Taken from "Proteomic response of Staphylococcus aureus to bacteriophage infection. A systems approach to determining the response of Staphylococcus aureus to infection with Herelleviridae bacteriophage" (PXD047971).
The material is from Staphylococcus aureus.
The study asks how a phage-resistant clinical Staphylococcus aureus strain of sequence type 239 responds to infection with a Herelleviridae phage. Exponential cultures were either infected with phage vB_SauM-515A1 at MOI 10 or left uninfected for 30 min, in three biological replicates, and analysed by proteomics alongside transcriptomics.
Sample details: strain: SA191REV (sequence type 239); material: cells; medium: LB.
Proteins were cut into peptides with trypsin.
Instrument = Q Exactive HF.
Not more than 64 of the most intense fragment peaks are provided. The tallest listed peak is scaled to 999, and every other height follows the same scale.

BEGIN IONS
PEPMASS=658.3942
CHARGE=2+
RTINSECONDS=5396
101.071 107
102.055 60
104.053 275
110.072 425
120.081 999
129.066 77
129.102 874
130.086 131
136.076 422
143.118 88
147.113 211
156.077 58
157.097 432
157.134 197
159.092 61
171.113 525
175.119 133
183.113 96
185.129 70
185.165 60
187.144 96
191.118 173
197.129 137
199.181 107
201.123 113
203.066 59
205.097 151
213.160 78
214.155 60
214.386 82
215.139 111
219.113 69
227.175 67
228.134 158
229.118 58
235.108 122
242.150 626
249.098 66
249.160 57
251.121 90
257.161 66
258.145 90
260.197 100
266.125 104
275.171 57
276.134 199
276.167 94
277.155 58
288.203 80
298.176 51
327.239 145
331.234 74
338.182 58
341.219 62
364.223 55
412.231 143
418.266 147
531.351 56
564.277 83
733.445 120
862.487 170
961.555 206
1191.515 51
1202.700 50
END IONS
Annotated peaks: 147.113 y_1 +K; 260.197 y_2 +L; 331.234 y_3 +A; 418.266 y_4 +S; 531.351 y_5 +L; 733.445 y_7 +TT; 862.487 y_8 +E; 961.555 y_9 +V; 1202.700 y_12 +GAI; 171.113 b_2 +IG; 242.150 b_3 +A; 129.102 y_1-H2O; 130.086 y_1-NH3; 143.118 a_2; 214.155 a_3; 341.219 int GAIV; 102.055 imm E
Interpretation: IGAIVETTLSALK
Estimated confidence: secure, 99%
PTMs: none; Molecular formula: C59H106N14O19; Error: -1.5 ppm; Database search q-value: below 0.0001; Neutral mass: 1314.774 Da; Residues the ladder does not order: none